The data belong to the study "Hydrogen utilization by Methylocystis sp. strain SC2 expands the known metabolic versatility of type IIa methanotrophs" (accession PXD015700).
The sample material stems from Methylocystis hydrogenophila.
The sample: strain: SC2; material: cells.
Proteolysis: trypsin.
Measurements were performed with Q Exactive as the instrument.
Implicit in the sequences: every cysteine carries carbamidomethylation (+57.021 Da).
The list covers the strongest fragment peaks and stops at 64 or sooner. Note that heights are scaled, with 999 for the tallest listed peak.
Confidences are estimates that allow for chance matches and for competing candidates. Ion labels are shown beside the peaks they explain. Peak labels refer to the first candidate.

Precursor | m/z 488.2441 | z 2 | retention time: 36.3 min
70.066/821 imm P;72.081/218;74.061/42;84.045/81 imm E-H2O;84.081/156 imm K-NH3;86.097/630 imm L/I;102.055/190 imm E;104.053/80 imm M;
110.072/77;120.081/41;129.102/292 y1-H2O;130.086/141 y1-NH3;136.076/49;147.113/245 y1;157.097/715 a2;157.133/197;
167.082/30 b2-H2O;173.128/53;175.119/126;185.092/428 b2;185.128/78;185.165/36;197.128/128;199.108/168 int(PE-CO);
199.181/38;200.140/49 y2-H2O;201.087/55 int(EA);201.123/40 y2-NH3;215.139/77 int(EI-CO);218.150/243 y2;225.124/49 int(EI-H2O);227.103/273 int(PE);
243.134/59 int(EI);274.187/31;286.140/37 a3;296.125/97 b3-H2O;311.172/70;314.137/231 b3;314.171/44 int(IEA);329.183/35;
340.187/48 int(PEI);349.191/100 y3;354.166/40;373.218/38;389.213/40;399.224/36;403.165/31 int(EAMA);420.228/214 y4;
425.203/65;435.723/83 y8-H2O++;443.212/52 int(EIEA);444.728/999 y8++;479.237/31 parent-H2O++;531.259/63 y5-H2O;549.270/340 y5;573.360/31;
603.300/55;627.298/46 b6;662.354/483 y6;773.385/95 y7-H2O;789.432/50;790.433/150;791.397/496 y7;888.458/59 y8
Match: SPEIEAMAK, probability 99%
Chemical formula: C41H70N10O15S; Calculated monoisotopic mass: 974.4743 Da; Explained intensity: 83%; Cleavages seen: 8 of 8; Order taken from the database: none